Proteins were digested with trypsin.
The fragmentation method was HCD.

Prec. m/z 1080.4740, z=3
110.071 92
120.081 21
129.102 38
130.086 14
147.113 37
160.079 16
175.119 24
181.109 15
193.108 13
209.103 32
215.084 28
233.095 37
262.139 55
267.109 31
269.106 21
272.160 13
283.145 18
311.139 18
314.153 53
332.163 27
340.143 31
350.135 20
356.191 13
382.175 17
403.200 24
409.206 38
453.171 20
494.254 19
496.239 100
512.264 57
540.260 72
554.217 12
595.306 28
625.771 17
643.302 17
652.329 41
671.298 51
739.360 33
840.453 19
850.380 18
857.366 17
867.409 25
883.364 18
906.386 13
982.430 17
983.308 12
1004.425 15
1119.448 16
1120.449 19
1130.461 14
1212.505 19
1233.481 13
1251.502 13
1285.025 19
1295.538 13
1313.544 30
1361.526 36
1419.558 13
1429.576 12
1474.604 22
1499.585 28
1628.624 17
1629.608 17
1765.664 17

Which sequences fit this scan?
MTVAHMWFDNQIHEADTTEN[+0.9840]QSGVSFDK
How sure: high, 95%

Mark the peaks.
{"imm H": 110.07, "imm F": 120.08, "y(1)-H2O+": 129.10, "y(1)-NH3+": 130.09, "y(1)+": 147.11, "internal AH-CO": 181.11, "internal AH": 209.10, "b(2)-H2O+": 215.08, "b(2)+": 233.10, "y(2)+": 262.14, "internal HE": 267.11, "internal HM": 269.11, "internal TVA": 272.16, "b(3)-H2O+": 314.15, "b(3)+": 332.16, "internal AHM": 340.14, "internal SFD": 350.14, "internal NQI": 356.19, "b(4)+": 403.20, "y(3)+": 409.21, "internal HEAD": 453.17, "y(4)+": 496.24, "a(5)+": 512.26, "b(5)+": 540.26, "y(5)+": 595.31, "a(6)+": 643.30, "y(6)+": 652.33, "b(6)+": 671.30, "y(7)+": 739.36, "y(8)-NH3+": 850.38, "b(7)+": 857.37, "y(8)+": 867.41, "y(16)++": 883.36, "y(9)+": 982.43}